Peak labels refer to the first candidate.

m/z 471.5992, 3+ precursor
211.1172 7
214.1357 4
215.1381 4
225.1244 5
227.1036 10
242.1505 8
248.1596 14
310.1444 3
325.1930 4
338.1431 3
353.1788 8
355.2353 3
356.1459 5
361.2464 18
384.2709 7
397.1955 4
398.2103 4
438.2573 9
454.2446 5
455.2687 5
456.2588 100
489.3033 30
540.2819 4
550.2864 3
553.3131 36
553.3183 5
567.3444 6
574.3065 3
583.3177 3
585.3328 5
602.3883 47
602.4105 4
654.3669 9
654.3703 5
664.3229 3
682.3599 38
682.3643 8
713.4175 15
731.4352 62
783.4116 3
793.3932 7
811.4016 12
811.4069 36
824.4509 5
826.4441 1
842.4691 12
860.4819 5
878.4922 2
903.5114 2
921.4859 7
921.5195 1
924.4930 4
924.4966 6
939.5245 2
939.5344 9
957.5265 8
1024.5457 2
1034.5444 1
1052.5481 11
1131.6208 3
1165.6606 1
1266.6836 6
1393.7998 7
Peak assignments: y2 at 248.1596; y3 at 361.2464; y4 at 489.3033; y5 at 602.3883; y6 at 731.4352; y7 at 860.4819; y8 at 957.5265; b4 at 456.2588; b5 at 553.3131; b6 at 682.3599; b7 at 811.4016; b8 at 924.4930; b9 at 1052.5481; b10^2+ at 583.3177; b11 at 1266.6836; y6-H2O at 713.4175; y7-H2O at 842.4691; y8-H2O at 939.5245; b2-NH3 at 211.1172; b4-H2O at 438.2573; b7-H2O at 793.3932; b7-H2O^2+ at 397.1955; b9-H2O at 1034.5444; b10-H2O^2+ at 574.3065; a9 at 1024.5457; internal PE at 227.1036; internal LQ at 242.1505; internal LQI at 355.2353; internal PEE at 356.1459
Best candidate: ARLDPEELQITK, very high, 99%
Elemental formula: C61H105N17O21; Theoretical neutral mass: 1411.7671 Da; Precursor mass error: +6.1 ppm; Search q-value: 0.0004; Protein match: Cytochrome b-c1 complex subunit 2, mitochondrial (uqcrc2.L, Q6DE33); Location: 29-40; Neutral mass: 1411.776 Da; Residues the ladder does not order: A1-D4

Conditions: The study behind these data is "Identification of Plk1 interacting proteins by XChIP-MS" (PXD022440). Sampled organism(s): Xenopus laevis. The sample: material: chromatin immunoprecipitate from sperm nuclei replicated in egg extract; extract: formaldehyde cross-linked chromatin immunoprecipitation, in-gel tryptic digest. The sample was digested using trypsin. Recorded on TripleTOF 4600.